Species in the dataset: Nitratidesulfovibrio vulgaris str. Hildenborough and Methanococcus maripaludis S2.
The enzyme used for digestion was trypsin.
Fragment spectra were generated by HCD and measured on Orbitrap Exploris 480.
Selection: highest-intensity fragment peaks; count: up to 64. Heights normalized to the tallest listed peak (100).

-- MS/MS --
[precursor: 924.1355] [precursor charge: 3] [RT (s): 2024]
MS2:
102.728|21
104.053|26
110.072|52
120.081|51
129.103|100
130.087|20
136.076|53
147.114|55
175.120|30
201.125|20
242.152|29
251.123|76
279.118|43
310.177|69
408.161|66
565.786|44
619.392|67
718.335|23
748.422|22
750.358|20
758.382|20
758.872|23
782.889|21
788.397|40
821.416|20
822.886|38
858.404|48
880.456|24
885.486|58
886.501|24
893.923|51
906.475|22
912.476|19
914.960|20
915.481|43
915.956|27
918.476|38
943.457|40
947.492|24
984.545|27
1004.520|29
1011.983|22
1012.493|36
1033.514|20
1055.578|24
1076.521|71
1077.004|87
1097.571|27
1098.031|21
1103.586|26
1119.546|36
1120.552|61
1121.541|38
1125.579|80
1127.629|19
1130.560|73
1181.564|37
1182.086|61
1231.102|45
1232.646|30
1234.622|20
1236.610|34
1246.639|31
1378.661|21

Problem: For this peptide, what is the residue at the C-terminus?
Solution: Lysine (K).

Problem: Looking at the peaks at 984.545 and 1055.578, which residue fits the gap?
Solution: A gap of 71.033 fits alanine (A), residue mass 71.037.

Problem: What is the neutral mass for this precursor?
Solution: 2769.385 Da, the result of (m/z minus 1.00728) times 3.

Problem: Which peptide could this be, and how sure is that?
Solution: MFELGWISREEHEAAVHEPLVYK
Conf.: near certain, 99%

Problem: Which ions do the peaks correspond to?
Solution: 147.114: y1 | 310.177: y2 | 619.392: y5 | 748.422: y6 | 885.486: y7 | 984.545: y8 | 1055.578: y9 | 947.492: y16^2 | 1125.579: y19^2 | 1246.639: y21^2 | 880.456: y22^3 | 279.118: b2 | 408.161: b3 | 1120.552: b9 | 1378.661: b11 | 822.886: b13^2 | 858.404: b14^2 | 893.923: b15^2 | 943.457: b16^2 | 1011.983: b17^2 | 1076.521: b18^2 | 1181.564: b20^2 | 1231.102: b21^2 | 129.103: y1-18 | 130.087: y1-17 | 251.123: a2 | 201.125: int IS | 242.152: int AAV | 104.053: imm M | 110.072: imm H | 120.081: imm F | 136.076: imm Y | 1012.493: b17^2+i